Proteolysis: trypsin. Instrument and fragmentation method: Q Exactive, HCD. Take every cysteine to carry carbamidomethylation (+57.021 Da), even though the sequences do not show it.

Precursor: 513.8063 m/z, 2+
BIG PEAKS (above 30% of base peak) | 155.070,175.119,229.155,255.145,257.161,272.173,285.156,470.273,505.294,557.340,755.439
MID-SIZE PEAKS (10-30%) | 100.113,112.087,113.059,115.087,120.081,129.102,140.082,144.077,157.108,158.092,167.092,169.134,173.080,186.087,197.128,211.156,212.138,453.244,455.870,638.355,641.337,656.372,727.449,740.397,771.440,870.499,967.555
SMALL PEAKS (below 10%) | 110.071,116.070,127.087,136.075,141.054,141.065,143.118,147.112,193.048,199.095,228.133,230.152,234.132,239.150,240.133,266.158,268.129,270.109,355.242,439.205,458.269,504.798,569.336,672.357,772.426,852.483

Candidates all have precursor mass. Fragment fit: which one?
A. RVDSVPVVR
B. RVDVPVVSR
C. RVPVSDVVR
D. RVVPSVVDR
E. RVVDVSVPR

E.

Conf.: near certain, 99%
Ion assignments: 175.119 [y1] | 272.173 [y2] | 458.269 [y4] | 557.340 [y5] | 672.357 [y6] | 771.440 [y7] | 870.499 [y8] | 355.242 [b3] | 470.273 [b4] | 569.336 [b5] | 656.372 [b6] | 755.439 [b7] | 852.483 [b8] | 157.108 [y1-H2O] | 158.092 [y1-NH3] | 255.145 [y2-NH3] | 239.150 [b2-NH3] | 453.244 [b4-NH3] | 638.355 [b6-H2O] | 727.449 [a7] | 504.798 [precursor-H2O 2+] | 505.294 [precursor-NH3 2+] | 169.134 [internal VP-CO] | 197.128 [internal VP] | 112.087 [imm(R-NH3)]